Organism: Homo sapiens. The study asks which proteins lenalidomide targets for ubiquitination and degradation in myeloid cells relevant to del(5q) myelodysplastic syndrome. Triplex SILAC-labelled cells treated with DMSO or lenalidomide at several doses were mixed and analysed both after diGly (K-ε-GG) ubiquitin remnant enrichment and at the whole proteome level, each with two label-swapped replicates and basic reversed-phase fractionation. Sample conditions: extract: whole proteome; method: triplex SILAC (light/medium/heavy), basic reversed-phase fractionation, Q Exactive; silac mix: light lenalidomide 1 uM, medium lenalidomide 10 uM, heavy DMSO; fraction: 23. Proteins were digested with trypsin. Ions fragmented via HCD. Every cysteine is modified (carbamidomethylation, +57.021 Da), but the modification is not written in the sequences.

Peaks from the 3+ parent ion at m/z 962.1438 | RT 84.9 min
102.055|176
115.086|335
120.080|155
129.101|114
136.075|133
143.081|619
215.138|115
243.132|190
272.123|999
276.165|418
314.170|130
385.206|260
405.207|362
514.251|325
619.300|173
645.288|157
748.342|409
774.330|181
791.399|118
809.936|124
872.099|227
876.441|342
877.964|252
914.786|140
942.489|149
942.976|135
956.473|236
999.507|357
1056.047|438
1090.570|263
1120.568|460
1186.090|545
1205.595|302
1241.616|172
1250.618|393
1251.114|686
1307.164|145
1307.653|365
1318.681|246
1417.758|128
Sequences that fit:
1. AAELEMELNEHSLVIDTLKEVDETR: 0.99
Chemical formula: C122H202N32O46S
Calculated monoisotopic mass: 2883.4172 Da
Precursor error: -2.6 ppm
Backbone bonds with an ion: 18 of 24
Neutral mass: 2883.410 Da
Order not shown by the fragments: H11-L13, T17-L18, V21-D22, T24-R25
Explained peaks:
m/z 276.17: y(2) +TR
m/z 405.21: y(3) +E
m/z 619.30: y(5) +VD
m/z 748.34: y(6) +E
m/z 876.44: y(7) +K
m/z 1090.57: y(9) +TL
m/z 1205.60: y(10) +D
m/z 1318.68: y(11) +I
m/z 1417.76: y(12) +V
m/z 877.96: y(15)++ +HSL
m/z 942.49: y(16)++ +E
m/z 999.51: y(17)++ +N
m/z 1056.05: y(18)++ +L
m/z 1120.57: y(19)++ +E
m/z 1186.09: y(20)++ +M
m/z 1250.62: y(21)++ +E
m/z 1307.16: y(22)++ +L
m/z 914.79: y(23)+++ +E
m/z 143.08: b(2) +AA
m/z 272.12: b(3) +E
m/z 385.21: b(4) +L
m/z 514.25: b(5) +E
m/z 645.29: b(6) +M
m/z 774.33: b(7) +E
m/z 115.09: a(2)
m/z 956.47: precursor-NH3+++
m/z 215.14: int TL
m/z 243.13: int EL
m/z 314.17: int AEL
m/z 102.06: E immonium
m/z 1251.11: y(21)++ isotope